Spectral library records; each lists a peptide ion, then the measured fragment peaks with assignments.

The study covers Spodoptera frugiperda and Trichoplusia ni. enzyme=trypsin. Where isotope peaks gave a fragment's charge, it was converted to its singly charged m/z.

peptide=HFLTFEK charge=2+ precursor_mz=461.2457
120.081 161 immonium F
129.102 351 y1-H2O+
130.086 277 y1-NH3+
147.113 460 y1+
157.060 67
167.055 66
171.076 114
173.129 184
185.056 118
212.066 70
219.081 107
230.078 155
246.181 161
257.141 399 a2+
261.160 87
285.135 350 b2+
333.155 76
338.693 198
344.196 80
359.029 999
359.265 114
380.210 111 b3-H2O+
423.222 107 y3+
429.088 435
481.256 135 b4-H2O+
499.267 82 b4+
500.177 74
506.337 85
524.273 69 y4+
528.176 63
577.370 162
579.325 136
628.325 85 b5-H2O+
637.356 152 y5+
646.337 75 b5+
676.380 313
691.415 145
784.426 280 y6+
806.453 80
921.489 437 precursor+
Match confidence: almost certain, 99%

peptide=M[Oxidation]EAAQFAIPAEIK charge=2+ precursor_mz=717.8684
129.102 35 y1-H2O+
136.076 206
147.113 45 y1+
161.092 33
178.210 138
201.123 55
203.139 57
249.089 98 a2+
260.197 66 y2+
277.085 285 b2+
284.127 51 b3-CH4SO+
298.140 96 int. PAE
318.778 51
348.122 444 b3+
411.226 73 int. IPAE
415.296 60
418.207 53 int. AAQF
419.160 69 b4+
557.330 999 y5+
586.755 50
661.856 70
662.348 77
670.410 92 y6+
741.450 196 y7+
888.520 362 y8+
1069.457 382
1087.606 76 y10+
1138.521 54
1158.655 67 y11+
1225.642 56
1233.539 103
1419.729 269
Match confidence: almost certain, 99%

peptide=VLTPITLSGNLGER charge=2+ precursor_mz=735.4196
120.081 39
129.101 49
136.076 77
137.330 38
147.113 44
160.176 43
175.119 61 y1+
178.212 264
183.149 241 int. PI-CO
185.165 238 a2+
211.144 71 int. PI
213.160 346 b2+
215.138 62 int. LT
226.119 105
312.193 102 int. LTP
339.204 95
341.908 47
424.296 56
510.301 314
578.822 69 y11++
645.336 208 y6+
732.363 372 y7+
733.378 81
759.399 64
845.453 261 y8+
856.183 52
922.548 76
946.500 999 y9+
1019.601 857
1059.590 166 y10+
1132.698 94
1156.629 879 y11+
1225.579 59
1257.665 72 y12+
1258.707 85
Match confidence: almost certain, 99%

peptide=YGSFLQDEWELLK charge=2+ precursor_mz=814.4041
120.081 331 immonium F
136.076 582 immonium Y
147.112 233 y1+
178.237 81
193.097 122 a2+
207.113 178 int. SF-CO
221.092 537 b2+
233.166 72
235.108 194 int. SF
260.197 156 y2+
274.119 166 int. GSF-H2O
290.115 381 b3-H2O+
292.129 136 int. GSF
308.124 429 b3+
316.129 144 int. EW
373.281 177 y3+
376.186 132
409.187 219
427.199 77
431.156 69 int. DEW
437.185 159 b4-H2O+
502.325 146 y4+
522.266 104
540.289 117
560.201 159 int. DEWE
671.237 66
673.283 74
688.404 222 y5+
786.361 64
801.355 67
817.446 334 y6+
932.469 517 y7+
933.487 224
1042.521 166 y8-H2O+
1043.506 400 y8-NH3+
1044.526 109
1060.534 976 y8+
1173.620 999 y9+
1320.689 270 y10+
1464.740 247 y12+
Match confidence: almost certain, 99%